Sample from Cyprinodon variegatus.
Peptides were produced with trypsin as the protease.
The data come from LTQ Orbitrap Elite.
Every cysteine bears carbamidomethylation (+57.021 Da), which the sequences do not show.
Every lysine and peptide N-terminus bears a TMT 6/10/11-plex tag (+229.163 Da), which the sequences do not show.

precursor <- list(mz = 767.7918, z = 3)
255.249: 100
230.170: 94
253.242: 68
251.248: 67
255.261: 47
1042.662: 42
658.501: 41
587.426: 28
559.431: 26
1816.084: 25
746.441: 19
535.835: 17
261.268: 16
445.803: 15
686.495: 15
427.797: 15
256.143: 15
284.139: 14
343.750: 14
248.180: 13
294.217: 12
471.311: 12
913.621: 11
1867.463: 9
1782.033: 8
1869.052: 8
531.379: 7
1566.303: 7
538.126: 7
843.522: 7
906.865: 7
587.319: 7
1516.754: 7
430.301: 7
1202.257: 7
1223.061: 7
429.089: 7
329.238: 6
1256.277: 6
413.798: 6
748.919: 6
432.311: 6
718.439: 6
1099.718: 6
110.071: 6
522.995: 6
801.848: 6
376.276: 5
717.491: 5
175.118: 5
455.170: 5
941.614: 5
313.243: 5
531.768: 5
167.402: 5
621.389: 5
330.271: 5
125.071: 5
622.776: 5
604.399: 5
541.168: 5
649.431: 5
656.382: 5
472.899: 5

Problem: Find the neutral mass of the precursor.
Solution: Multiplying (m/z − 1.00728) by 3 gives a neutral mass of 2300.354 Da.

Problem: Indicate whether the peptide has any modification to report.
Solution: No modifications to list.

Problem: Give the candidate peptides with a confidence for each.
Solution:
- KVPASEPGSFKPWAL (almost certain)

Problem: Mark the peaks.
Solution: 230.17 (intact tag), 294.22 (b_1^2+), 343.75 (b_2^2+), 427.80 (b_4^2+), 471.31 (b_5^2+), 535.84 (b_6^2+), 559.43 (a_1), 587.43 (b_1), 656.38 (b_9^2+), 658.50 (a_2), 686.50 (b_2), 746.44 (int(PGSFK)), 843.52 (y_5), 913.62 (a_5), 941.61 (b_5), 1816.08 (b_11)

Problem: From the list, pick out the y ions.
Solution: y5.

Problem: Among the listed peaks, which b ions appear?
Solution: b1, b2, b4, b5, b6, b9 and b11.